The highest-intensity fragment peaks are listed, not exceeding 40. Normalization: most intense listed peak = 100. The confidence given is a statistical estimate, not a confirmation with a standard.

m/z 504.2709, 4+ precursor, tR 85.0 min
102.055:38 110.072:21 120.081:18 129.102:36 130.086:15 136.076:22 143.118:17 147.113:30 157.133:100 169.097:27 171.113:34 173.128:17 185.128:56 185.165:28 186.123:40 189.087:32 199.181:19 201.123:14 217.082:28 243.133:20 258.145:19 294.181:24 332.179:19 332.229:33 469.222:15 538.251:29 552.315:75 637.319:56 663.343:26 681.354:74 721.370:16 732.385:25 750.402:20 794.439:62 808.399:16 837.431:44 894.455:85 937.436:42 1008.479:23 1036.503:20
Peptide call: LASELNHVQEVLEGYK[Carbamidomethyl]K (confidence 0.40)
Precursor neutral mass: 2013.054 Da
Assigned peaks:
| m/z | ion |
|---|---|
| 102.055 | imm(E) |
| 110.072 | imm(H) |
| 129.102 | y1-H2O |
| 130.086 | y1-NH3 |
| 136.076 | imm(Y) |
| 147.113 | y1 |
| 157.133 | a2 |
| 185.128 | b2 |
| 332.179 | y5-H2O 2+ |
| 332.229 | y2 |
| 552.315 | y4 |
| 663.343 | y5-H2O |
| 681.354 | y5 |
| 794.439 | y6 |

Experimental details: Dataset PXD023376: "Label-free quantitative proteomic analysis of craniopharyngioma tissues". The sample comes from Homo sapiens. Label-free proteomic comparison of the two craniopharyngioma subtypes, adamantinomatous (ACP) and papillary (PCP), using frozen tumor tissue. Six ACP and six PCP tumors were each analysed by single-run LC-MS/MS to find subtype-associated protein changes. Sample conditions: material: tumor tissue; clinical group: adamantinomatous craniopharyngioma. The sample was digested using trypsin. Setup: Q Exactive Plus, HCD.